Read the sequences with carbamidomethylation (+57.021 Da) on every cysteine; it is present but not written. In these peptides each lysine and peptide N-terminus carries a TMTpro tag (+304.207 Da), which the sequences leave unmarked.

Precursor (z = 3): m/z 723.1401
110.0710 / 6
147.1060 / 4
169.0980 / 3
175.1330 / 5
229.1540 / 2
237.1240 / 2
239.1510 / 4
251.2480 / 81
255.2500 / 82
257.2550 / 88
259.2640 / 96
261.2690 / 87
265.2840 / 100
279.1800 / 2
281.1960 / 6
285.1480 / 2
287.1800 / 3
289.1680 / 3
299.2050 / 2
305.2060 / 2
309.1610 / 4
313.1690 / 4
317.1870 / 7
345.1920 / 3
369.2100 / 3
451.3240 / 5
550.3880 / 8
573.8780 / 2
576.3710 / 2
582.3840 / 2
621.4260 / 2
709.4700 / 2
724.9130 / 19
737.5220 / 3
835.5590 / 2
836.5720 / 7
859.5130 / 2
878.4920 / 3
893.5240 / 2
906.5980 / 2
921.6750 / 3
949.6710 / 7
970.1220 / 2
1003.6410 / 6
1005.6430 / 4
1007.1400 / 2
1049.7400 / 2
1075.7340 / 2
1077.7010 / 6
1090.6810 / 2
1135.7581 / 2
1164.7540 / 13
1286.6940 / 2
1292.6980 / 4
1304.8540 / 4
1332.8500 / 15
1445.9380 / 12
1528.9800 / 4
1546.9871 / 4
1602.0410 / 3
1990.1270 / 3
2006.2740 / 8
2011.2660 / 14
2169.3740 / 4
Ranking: {"KVLQSPAITAVK": 0.90}
Modifications: only the fixed ones | Molecular formula: C81[13C]21H178N18[15N]6O25 | Theoretical neutral mass: 2166.3922 Da | Cleavages seen: 10 of 11 | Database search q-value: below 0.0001 | Protein's organism: Cricetulus griseus
Annotation:
- 451.3240: y1
- 550.3880: y2
- 621.4260: y3
- 835.5590: y5
- 906.5980: y6
- 1003.6410: y7
- 1090.6810: y8
- 737.5220: b1
- 949.6710: b3
- 1164.7540: b5
- 1332.8500: b7
- 1445.9380: b8
- 1546.9871: b9
- 573.8780: b5-H2O++
- 1528.9800: b9-H2O
- 921.6750: a3
- 1304.8540: a7

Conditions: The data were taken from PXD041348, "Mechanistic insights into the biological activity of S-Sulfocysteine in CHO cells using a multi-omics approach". Species sampled: Cricetulus griseus. Sample conditions: run type: fraction series; strain: CHO-K1 GS; material: cells; extract: tryptic peptides, high pH reversed-phase fraction; fraction: fraction 4. Enzymatic digestion was performed using trypsin. Note that the instrument was timsTOF Pro.